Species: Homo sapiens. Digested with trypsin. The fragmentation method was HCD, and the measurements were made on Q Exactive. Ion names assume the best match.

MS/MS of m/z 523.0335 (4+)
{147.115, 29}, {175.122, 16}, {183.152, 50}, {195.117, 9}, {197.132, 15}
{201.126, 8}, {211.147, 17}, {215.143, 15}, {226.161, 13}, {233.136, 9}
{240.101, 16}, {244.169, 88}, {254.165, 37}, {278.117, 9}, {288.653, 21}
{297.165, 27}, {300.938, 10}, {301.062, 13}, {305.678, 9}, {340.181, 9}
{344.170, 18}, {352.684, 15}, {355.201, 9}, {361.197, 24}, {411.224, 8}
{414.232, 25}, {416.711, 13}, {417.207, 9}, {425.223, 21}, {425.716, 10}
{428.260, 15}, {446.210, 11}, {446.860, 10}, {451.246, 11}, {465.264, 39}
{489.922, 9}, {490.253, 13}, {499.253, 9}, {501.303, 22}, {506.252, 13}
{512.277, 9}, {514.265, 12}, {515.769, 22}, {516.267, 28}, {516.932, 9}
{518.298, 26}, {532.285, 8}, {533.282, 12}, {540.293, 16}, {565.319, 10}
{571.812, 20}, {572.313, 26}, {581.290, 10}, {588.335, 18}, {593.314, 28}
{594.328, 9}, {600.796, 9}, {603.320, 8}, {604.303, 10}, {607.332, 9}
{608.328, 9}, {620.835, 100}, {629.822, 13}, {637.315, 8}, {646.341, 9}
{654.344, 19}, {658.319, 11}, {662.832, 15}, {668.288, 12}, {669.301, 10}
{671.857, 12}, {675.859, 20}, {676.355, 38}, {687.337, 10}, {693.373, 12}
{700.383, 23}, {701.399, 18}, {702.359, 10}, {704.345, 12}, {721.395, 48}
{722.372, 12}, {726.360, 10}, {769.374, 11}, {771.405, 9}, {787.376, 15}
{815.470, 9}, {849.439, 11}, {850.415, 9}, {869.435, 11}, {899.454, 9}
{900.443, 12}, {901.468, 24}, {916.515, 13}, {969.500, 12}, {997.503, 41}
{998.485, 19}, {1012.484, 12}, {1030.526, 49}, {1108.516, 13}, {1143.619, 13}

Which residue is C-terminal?
Lysine, symbol K.

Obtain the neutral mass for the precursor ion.
2088.105 Da, i.e. (m/z − 1.00728) × 4.

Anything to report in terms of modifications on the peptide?
No, none to report.

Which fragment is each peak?
y1 +K (147.12), y2 +P (244.17), y8 (901.47), y8^2 (451.25), y9 +E (1030.53), y9^2 (515.77), y10 +I (1143.62), y10^2 (572.31), y11^2 +P (620.84), y11^3 (414.23), b2 +RP (254.17), b4 +PN (465.26), b4^2 (233.14), b5 +Q (593.31), b5^2 (297.17), b6 +Q (721.40), b6^2 (361.20), b7 +Q (849.44), b7^2 (425.22), y3-H2O (355.20), y12-H2O^2 (675.86), y12-NH3^2 (676.36), b5-NH3^2 (288.65), b6-NH3 (704.35), b6-NH3^2 (352.68), b7-NH3^2 (416.71), b13-H2O^2 (722.37), internal-PI-CO (183.15), internal-PP (195.12), internal-PI (211.15), y9^2 iso1 (516.27)

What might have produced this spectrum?
RPPNQQQPIEGTDRVEPK
Certainty: 0.99

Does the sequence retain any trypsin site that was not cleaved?
The missed-cleavage count is 1, with no cut after R14.

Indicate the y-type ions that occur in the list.
y1, y2, y8, y9, y10 and y11.